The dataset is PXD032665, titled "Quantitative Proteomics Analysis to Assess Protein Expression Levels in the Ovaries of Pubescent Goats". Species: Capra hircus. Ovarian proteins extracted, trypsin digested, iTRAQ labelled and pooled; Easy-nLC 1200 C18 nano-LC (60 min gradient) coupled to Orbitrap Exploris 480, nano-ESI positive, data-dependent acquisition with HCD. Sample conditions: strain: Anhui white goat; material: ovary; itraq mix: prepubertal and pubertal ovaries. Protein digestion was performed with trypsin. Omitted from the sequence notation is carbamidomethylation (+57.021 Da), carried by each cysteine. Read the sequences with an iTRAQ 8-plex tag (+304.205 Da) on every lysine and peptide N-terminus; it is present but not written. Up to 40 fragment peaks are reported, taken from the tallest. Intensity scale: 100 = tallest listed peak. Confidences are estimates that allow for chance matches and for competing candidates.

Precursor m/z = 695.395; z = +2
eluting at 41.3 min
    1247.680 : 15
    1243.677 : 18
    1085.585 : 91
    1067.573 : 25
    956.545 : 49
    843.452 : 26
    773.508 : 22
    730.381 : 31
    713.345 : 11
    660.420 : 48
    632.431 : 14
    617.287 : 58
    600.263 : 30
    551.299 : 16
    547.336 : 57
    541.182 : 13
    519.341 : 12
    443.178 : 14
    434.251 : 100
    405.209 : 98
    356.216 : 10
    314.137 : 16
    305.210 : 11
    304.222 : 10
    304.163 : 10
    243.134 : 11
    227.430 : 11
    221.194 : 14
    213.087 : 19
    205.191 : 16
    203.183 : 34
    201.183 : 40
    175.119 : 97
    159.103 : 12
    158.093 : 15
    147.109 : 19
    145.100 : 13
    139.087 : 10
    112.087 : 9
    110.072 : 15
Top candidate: ELLLPDTER, 99%
Backbone bonds with an ion: 7 of 8 | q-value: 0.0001 | Observed mass: 1388.775 Da | Order not shown by the fragments: P5-D6
Annotation: b1 434.25; y3 405.21; y1 175.12; y5 617.29; b2 547.34; y8 956.55; b3 660.42; y6 730.38; y5-NH3 600.26; y7 843.45; b4 773.51; PD internal 213.09; PDT internal 314.14; y1-NH3 158.09; a3 632.43; PDTE internal 443.18; a2 519.34; y6-NH3 713.35; cleaved tag 305.21; y2 304.16; imm. R-NH3 112.09